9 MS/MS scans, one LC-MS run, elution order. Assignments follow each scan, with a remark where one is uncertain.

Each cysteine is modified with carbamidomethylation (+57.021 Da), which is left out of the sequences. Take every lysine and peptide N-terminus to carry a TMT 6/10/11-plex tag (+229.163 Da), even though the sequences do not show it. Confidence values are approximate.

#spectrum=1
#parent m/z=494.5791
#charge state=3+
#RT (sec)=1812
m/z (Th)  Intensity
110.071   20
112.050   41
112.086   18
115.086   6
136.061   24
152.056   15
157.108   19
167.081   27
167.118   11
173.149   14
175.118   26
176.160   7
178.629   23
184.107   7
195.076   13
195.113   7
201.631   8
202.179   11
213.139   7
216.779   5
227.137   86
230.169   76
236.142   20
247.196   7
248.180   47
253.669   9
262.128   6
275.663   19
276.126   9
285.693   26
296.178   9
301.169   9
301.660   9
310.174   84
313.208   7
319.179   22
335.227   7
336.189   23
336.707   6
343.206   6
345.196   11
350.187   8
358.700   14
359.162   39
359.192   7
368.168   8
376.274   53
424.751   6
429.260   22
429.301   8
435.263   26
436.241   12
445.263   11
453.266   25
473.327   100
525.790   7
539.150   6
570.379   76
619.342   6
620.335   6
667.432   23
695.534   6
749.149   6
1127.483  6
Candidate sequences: unassigned

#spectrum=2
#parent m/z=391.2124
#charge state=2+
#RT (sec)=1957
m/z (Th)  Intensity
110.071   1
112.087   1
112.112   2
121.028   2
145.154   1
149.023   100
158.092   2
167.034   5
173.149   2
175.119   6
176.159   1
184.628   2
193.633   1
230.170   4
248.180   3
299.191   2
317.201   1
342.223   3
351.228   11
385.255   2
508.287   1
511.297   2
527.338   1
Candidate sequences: not identified

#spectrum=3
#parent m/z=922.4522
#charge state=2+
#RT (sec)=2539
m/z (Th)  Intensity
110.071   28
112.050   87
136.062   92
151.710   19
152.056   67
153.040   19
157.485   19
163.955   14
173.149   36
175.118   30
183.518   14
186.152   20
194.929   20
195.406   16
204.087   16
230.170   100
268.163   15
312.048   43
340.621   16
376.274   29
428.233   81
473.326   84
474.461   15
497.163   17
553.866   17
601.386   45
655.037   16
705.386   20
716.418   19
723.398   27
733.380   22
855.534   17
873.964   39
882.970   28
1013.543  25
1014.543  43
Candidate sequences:
1) ES[Phospho]PAHPEADGAPK, probability 90%
PTMs: phosphorylation on S2
Molecular formula: C71[13C]8H125N18[15N]2O28P
Precursor mass error: -1.1 ppm
Intensity explained: 36%
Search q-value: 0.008
Ions assigned: 230.170: intact tag, 473.326: y_2, 428.233: b_2-H3PO4, 601.386: y_4, 376.274: y_1, 110.071: imm. H, 1013.543: y_8, 733.380: b_5-H3PO4, 716.418: y_5

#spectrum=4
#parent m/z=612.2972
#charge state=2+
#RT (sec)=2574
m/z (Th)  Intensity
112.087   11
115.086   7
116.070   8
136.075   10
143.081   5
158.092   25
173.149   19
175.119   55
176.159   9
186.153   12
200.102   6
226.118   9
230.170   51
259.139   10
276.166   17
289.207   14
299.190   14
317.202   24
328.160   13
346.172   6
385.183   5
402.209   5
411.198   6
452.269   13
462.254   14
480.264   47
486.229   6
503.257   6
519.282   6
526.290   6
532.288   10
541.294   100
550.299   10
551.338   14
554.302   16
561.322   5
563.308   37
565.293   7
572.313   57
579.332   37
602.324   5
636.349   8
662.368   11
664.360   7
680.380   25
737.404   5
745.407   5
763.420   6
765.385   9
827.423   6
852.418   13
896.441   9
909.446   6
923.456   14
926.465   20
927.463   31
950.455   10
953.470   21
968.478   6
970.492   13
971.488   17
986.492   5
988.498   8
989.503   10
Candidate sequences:
1) S[Phospho]YVTTSTR, probability 80%
2) SYVTTS[Phospho]TR, probability 10%
3) SYVTT[Phospho]STR, probability 10%
Ions assigned, assuming the first: 175.119: y_1, 230.170: intact tag, 563.308: precursor-H3PO4²⁺, 158.092: y_1-NH3, 276.166: y_2, 462.254: b_2-H3PO4, 112.087: imm. R-NH3, 662.368: b_4-H3PO4, 136.075: imm. Y, 259.139: y_2-NH3, 565.293: y_5, 664.360: y_6, 346.172: y_3-NH3, 827.423: y_7, 763.420: b_5-H3PO4, 561.322: b_3-H3PO4

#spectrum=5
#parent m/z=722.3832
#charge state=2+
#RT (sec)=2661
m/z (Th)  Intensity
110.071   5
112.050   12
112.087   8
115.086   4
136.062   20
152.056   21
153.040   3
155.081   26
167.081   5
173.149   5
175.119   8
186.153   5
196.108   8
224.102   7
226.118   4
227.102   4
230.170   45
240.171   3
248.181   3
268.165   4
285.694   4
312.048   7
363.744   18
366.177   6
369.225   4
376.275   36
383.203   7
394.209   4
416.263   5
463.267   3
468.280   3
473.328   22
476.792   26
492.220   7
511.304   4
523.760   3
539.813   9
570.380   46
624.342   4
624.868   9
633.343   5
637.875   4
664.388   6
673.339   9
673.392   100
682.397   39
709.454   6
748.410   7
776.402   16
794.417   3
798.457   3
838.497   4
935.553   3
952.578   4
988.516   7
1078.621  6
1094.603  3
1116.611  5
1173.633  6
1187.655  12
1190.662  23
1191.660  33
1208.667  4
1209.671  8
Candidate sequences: unidentified

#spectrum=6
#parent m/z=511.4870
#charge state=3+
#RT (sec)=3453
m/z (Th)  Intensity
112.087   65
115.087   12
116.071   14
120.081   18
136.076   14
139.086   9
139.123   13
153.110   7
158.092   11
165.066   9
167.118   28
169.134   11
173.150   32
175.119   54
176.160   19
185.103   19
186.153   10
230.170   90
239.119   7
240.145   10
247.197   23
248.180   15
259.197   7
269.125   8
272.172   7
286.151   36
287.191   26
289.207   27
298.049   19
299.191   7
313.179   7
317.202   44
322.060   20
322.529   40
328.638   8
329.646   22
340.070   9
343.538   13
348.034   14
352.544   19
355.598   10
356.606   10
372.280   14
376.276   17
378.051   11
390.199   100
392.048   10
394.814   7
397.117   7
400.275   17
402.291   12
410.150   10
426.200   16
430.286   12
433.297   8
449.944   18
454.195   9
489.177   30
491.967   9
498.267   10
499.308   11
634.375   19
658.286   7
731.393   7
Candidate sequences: no confident match

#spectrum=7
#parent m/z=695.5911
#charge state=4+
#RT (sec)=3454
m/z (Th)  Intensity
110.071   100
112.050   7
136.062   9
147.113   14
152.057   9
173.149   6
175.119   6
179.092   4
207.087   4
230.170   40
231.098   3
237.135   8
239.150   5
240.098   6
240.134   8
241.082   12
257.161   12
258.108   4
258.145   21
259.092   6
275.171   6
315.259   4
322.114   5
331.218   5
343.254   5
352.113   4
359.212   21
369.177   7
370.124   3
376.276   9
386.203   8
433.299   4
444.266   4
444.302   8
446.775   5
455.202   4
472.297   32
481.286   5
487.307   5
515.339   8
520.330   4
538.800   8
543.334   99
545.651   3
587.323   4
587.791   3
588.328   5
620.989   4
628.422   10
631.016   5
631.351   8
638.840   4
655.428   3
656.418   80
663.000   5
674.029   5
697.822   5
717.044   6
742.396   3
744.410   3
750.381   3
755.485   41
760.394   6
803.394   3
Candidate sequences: no reliable match

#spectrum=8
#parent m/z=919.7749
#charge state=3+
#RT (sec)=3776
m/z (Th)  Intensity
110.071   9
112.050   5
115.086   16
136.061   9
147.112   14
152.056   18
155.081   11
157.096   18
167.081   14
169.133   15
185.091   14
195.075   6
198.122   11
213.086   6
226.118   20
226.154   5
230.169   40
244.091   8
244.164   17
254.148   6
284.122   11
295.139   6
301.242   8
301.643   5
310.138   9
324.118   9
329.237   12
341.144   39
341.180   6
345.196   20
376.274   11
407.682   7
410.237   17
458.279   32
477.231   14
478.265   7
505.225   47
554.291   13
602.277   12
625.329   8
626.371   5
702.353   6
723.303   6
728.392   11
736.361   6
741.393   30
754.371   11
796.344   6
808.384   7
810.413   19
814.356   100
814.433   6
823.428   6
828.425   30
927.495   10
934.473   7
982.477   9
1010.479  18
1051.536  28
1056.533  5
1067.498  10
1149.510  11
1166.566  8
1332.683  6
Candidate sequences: unidentified

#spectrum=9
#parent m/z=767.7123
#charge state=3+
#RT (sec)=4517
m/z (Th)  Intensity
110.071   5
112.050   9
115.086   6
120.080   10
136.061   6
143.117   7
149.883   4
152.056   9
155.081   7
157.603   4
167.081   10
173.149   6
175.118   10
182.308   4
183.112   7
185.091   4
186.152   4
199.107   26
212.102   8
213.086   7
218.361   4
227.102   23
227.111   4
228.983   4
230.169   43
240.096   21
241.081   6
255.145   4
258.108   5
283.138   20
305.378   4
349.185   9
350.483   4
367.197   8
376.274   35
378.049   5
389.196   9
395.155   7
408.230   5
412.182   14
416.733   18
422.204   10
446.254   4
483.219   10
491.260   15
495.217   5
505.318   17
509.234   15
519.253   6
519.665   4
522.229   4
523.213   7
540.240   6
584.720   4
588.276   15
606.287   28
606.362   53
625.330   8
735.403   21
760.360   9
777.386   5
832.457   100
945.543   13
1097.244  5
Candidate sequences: no reliable match

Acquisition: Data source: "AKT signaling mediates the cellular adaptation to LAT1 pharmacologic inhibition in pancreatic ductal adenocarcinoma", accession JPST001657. The biological material was derived from Homo sapiens. The study asks how pancreatic cancer cells adapt to pharmacologic inhibition of the amino acid transporter LAT1. MIA PaCa-2 cells were treated with the LAT1 inhibitor JPH203, and a second experiment combined it with the AKT inhibitor MK-2206. Each experiment is one TMT-multiplexed set: the phosphoproteomics set was enriched by IMAC and run as several fractions, and the combination set was run as two runs. Proteins were digested with trypsin. Mass spectrometer used: Q Exactive.